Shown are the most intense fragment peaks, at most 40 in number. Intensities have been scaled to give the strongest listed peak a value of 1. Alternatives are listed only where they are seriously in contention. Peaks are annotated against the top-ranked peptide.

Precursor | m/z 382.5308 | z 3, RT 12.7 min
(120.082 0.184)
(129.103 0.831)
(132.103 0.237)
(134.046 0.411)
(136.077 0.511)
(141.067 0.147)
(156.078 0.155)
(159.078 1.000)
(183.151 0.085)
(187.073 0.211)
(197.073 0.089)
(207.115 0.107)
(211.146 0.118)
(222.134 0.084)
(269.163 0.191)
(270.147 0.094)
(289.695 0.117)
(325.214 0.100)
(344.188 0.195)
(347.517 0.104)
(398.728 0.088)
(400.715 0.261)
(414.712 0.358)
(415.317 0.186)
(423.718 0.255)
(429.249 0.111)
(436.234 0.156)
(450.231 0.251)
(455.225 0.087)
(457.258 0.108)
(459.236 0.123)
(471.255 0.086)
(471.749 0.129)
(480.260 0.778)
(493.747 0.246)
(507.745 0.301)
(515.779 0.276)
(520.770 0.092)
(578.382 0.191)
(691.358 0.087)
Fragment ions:
132.103 y1 +I
269.163 y2 +H
398.728 y6++
480.260 y7++ +Y
515.779 y8++ +A
344.188 y8+++
187.073 b2 +DA
507.745 b8++
471.255 y7-H2O++
471.749 y7-NH3++
159.078 a2
136.077 imm. Y
Rank 1: DAYRDKQHI
Certainty: almost certain, 99%
Could also be: none found
Mods: none
Error: +7.0 ppm
Bond coverage: 5 of 8
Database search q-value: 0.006
Protein: Tetratricopeptide repeat protein 17 (TTC17, Q96AE7)
Protein positions: 490-498
Organism: Homo sapiens
Precursor neutral mass: 1144.571 Da
Stretches of unproven order: R4-Q7

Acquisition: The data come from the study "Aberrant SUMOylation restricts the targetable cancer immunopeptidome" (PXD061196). The analysed material came from Homo sapiens. Recorded for this sample: strain: Karpas-1106P; material: cells (cell line); health: primary mediastinal large B-cell lymphoma; extract: HLA class-I bound peptides (W6/32 immunopurification). The peptides were not produced by a protease digestion step. How were the spectra acquired? On Q Exactive, using HCD.